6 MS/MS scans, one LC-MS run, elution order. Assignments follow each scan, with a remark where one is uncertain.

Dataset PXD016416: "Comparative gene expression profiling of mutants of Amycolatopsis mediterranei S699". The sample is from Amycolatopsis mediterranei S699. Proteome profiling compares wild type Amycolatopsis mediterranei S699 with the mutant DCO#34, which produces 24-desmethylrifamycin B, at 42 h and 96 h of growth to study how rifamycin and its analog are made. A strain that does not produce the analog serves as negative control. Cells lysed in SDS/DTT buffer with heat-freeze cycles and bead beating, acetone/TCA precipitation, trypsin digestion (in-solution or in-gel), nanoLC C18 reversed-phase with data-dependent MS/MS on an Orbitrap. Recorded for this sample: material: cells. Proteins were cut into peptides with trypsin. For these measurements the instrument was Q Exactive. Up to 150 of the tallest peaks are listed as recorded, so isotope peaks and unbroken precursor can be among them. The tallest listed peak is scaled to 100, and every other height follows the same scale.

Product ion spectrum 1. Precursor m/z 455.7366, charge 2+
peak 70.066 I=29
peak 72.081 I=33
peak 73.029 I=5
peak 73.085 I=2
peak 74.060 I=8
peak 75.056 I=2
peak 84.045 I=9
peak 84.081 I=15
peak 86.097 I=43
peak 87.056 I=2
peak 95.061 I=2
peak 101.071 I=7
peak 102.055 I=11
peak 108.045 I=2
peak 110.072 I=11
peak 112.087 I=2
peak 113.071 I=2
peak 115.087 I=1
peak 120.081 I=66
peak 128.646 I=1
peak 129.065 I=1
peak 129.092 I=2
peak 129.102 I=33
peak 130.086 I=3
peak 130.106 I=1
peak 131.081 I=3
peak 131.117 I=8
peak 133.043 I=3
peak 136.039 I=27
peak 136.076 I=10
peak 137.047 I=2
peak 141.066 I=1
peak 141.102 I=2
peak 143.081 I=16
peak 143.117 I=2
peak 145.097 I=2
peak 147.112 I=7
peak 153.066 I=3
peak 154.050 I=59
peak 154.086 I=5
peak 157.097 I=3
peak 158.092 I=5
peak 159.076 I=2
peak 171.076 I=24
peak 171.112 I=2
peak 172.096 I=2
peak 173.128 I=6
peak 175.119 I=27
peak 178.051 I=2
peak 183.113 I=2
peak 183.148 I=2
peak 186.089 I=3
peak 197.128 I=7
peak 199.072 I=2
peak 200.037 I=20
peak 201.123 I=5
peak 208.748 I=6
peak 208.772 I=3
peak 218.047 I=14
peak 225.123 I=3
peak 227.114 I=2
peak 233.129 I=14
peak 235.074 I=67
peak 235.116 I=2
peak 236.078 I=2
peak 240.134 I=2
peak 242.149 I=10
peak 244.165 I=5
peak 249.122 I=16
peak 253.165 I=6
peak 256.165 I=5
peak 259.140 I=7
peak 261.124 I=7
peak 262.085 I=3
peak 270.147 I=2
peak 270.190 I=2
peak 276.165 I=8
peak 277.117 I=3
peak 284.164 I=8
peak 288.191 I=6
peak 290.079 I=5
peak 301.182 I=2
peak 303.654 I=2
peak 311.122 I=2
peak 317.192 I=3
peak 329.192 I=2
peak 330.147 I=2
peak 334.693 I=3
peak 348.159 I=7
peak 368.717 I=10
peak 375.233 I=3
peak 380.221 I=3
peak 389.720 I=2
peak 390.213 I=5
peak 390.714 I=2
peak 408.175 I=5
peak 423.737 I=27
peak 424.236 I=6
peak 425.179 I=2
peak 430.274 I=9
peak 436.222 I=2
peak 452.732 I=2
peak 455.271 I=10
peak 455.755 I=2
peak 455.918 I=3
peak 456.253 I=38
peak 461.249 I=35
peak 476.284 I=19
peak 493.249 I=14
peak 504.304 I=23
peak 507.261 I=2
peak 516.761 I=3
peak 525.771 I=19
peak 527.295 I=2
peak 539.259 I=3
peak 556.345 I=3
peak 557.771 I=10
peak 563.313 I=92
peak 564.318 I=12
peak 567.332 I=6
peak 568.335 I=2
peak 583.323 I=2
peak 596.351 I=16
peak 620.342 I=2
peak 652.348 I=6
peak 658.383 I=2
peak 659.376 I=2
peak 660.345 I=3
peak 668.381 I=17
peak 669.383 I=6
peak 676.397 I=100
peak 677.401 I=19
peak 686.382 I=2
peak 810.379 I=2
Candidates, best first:
1. SM(+15.99)ISTVTR, 0.99
Calculated mass: 909.4590 Da
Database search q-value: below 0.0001
Protein match: Uncharacterized protein (RAM_07185, A0A9R0U6T3)
Location: 180-187
Neutral mass: 909.459 Da
Residues the ladder does not order: S1-M2
Labelled peaks:
175.119 → y1
276.165 → y2
375.233 → y3
476.284 → y4
563.313 → y5
676.397 → y6
235.074 → b2
348.159 → b3
158.092 → y1-NH3
259.140 → y2-NH3
658.383 → y6-H2O
659.376 → y6-NH3
171.076 → b2-CH4SO
330.147 → b3-H2O
423.737 → precursor-CH4SO²⁺
72.081 → immonium V
74.060 → immonium T
86.097 → immonium L/I
112.087 → immonium R-NH3
73.085 → immonium V+i
236.078 → b2+i
424.236 → precursor-CH4SO²⁺+i
564.318 → y5+i
677.401 → y6+i

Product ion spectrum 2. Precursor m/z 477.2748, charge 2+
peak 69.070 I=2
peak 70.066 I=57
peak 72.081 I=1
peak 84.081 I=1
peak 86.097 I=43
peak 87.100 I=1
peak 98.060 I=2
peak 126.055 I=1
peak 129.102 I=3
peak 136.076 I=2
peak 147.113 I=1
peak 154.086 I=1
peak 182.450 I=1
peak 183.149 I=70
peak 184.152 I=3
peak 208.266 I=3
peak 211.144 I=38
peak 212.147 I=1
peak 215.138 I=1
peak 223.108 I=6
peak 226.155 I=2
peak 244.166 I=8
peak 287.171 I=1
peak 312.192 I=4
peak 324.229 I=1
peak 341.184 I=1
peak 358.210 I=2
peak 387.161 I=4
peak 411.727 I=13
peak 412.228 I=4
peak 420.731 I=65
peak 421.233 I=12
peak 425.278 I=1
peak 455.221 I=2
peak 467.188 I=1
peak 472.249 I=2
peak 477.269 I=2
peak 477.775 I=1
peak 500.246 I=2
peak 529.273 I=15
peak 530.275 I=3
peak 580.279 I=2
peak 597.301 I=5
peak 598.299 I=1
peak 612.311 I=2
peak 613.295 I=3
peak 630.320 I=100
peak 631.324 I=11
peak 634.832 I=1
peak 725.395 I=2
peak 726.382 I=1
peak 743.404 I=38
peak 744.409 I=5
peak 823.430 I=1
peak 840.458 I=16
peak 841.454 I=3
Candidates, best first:
1. IPITGNNPK, 0.99
Calculated mass: 952.5342 Da
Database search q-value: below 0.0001
Protein match: Glutamine synthetase (RAM_06235, A0A9R0NSC7)
Location: 349-357
Neutral mass: 952.535 Da
Residues the ladder does not order: none
Labelled peaks:
147.113 → y1
244.166 → y2
358.210 → y3
472.249 → y4
529.273 → y5
630.320 → y6
743.404 → y7
840.458 → y8
420.731 → y8²⁺
211.144 → b2
324.229 → b3
425.278 → b4
129.102 → y1-H2O
226.155 → y2-H2O
341.184 → y3-NH3
455.221 → y4-NH3
612.311 → y6-H2O
613.295 → y6-NH3
725.395 → y7-H2O
726.382 → y7-NH3
823.430 → y8-NH3
411.727 → y8-H2O²⁺
183.149 → a2
215.138 → int IT
312.192 → int PIT
387.161 → int TGNN
597.301 → int PITGNN
70.066 → immonium P
84.081 → immonium K-NH3
86.097 → immonium L/I
87.100 → immonium L/I+i
184.152 → a2+i
212.147 → b2+i
412.228 → y8-H2O²⁺+i
421.233 → y8²⁺+i
530.275 → y5+i
598.299 → int PITGNN+i
631.324 → y6+i
744.409 → y7+i
841.454 → y8+i

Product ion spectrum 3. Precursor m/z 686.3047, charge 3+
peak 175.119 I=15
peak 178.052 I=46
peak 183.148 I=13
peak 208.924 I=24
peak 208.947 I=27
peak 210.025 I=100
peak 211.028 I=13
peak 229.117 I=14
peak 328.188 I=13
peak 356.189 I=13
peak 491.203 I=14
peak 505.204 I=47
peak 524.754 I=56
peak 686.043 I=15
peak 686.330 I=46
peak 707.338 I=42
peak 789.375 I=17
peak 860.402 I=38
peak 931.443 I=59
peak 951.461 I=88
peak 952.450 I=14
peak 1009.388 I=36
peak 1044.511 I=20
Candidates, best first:
1. YM(+15.99)HHYNFPPFSTGETGR, 0.90
Calculated mass: 2055.8897 Da
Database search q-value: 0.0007
Protein match: Polyribonucleotide nucleotidyltransferase (pnp, A0A9R0UBP2)
Location: 407-423
Neutral mass: 2055.892 Da
Residues the ladder does not order: Y1-F7, P9-F10, S11-G16
Labelled peaks:
175.119 → y1
707.338 → y7
951.461 → y9
524.754 → y10²⁺
1009.388 → b7
505.204 → b7²⁺

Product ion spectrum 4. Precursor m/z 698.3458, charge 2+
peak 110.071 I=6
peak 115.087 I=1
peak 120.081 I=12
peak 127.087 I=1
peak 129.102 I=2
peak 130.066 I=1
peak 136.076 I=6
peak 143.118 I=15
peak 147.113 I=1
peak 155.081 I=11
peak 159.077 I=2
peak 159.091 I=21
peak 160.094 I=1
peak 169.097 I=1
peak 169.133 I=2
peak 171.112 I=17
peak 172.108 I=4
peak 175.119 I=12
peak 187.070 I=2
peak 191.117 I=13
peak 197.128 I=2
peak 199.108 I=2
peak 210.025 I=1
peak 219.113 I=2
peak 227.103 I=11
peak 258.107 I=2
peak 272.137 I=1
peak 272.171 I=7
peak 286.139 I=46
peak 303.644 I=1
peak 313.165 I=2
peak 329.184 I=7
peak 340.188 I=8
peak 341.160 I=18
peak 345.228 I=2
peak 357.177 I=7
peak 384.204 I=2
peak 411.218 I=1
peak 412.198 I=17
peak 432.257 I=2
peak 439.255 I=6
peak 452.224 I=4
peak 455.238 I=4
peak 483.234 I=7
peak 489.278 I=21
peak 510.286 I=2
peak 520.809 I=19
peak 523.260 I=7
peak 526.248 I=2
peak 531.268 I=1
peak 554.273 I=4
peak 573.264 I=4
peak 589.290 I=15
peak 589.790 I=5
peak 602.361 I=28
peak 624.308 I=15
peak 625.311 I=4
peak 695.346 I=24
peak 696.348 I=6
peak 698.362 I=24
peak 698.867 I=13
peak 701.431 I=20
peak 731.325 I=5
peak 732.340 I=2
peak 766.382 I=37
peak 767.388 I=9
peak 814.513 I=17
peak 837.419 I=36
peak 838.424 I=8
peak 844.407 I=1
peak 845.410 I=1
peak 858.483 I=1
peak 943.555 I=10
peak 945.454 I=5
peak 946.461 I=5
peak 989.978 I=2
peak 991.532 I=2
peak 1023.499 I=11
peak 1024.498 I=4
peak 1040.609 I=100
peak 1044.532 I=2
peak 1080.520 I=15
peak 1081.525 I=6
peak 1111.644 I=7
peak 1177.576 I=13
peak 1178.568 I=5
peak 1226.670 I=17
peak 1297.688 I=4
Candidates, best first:
1. AFPGWAAATAYNR, 0.99
Calculated mass: 1394.6731 Da
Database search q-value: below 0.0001
Protein match: NAD-dependent aldehyde dehydrogenase (RAM_04490, A0A9R0U6D4)
Location: 59-71
Neutral mass: 1394.677 Da
Residues the ladder does not order: A1-F2, Y11-N12
Labelled peaks:
175.119 → y1
452.224 → y3
523.260 → y4
624.308 → y5
695.346 → y6
766.382 → y7
837.419 → y8
1023.499 → y9
1080.520 → y10
1177.576 → y11
589.290 → y11²⁺
219.113 → b2
272.137 → y2-NH3
191.117 → a2
341.160 → int PGW
412.198 → int PGWA
483.234 → int PGWAA
554.273 → int PGWAAA
120.081 → immonium F
136.076 → immonium Y
159.091 → immonium W
160.094 → immonium W+i
589.790 → y11²⁺+i
625.311 → y5+i
696.348 → y6+i
767.388 → y7+i
838.424 → y8+i
1024.498 → y9+i
1081.525 → y10+i
Looks chimeric with: VADAPELVIGSGIR, 2+, precursor 698.89. Ions: b2 171.112, b3 286.139, b4 357.177, y4 432.257, y5 489.278, y6 602.361, y7 701.431, y8 814.513, y9 943.555, y10 1040.609, y11 1111.644, y12 1226.670

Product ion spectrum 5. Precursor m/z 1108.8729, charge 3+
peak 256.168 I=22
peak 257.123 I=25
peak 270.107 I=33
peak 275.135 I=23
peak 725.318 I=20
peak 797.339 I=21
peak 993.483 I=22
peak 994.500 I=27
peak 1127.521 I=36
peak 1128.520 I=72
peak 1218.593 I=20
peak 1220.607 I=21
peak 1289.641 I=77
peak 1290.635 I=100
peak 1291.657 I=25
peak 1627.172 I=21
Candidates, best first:
1. AALVGVTDHEPGAAPGDPSVGGELPLGGGVDEQQQ, 0.60
Neutral mass: 3323.597 Da
Labelled peaks:
275.135 → y2
1127.521 → y11
256.168 → b3
993.483 → b10
1218.593 → b13
1289.641 → b14
257.123 → y2-H2O
270.107 → int PGD
1290.635 → b14+i

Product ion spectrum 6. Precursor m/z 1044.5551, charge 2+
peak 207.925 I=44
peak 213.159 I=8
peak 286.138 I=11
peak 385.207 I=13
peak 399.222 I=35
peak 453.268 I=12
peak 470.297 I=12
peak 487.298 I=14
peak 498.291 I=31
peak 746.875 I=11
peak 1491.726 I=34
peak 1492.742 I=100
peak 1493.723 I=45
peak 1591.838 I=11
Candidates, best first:
1. VLGEVVPTAEITNYDLGAAR, 0.90
Calculated mass: 2087.0899 Da
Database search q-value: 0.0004
Protein match: 3-isopropylmalate dehydrogenase (leuB, A0A9R0U733)
Location: 22-41
Neutral mass: 2087.096 Da
Residues the ladder does not order: V1-L2, G3-E4, V6-D15, L16-R20
Labelled peaks:
487.298 → y5
213.159 → b2
399.222 → b4
498.291 → b5
470.297 → a5
286.138 → int GEV
385.207 → int GEVV